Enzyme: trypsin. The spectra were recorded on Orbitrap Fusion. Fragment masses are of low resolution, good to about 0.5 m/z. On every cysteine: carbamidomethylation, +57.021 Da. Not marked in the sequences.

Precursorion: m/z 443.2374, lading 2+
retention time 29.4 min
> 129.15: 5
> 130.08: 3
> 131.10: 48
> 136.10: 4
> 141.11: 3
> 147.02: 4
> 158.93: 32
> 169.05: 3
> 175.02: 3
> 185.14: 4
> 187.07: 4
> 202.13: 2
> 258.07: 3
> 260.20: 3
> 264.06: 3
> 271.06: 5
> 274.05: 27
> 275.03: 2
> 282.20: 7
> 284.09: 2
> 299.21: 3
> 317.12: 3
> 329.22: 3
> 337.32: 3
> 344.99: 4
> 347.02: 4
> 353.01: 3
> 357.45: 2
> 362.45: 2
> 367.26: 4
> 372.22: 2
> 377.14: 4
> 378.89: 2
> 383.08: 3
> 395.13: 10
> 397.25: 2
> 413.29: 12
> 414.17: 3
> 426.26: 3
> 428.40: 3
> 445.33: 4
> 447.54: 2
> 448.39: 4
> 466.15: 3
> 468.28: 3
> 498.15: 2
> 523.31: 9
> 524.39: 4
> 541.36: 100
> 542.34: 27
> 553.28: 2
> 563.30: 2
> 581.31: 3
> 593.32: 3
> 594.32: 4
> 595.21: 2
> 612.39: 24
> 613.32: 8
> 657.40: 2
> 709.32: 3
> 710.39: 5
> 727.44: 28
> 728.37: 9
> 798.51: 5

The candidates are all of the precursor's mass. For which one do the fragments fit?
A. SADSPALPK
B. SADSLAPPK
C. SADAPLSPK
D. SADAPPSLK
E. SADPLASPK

D (SADAPPSLK). Matched b and y ions stand at 8 for A, 6 for B, 9 for C, 11 for D and 7 for E.

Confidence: 99%
Annotated peaks:
131.10	a2
141.11	b2-H2O
147.02	y1
158.93	b2
260.20	y2
274.05	b3
329.22	y3-H2O
344.99	b4
426.26	y4-H2O
523.31	y5-H2O
541.36	y5
542.34	y5 M+1
594.32	y6-H2O
612.39	y6
613.32	y6 M+1
709.32	y7-H2O
710.39	y7-NH3
727.44	y7
728.37	y7 M+1
798.51	y8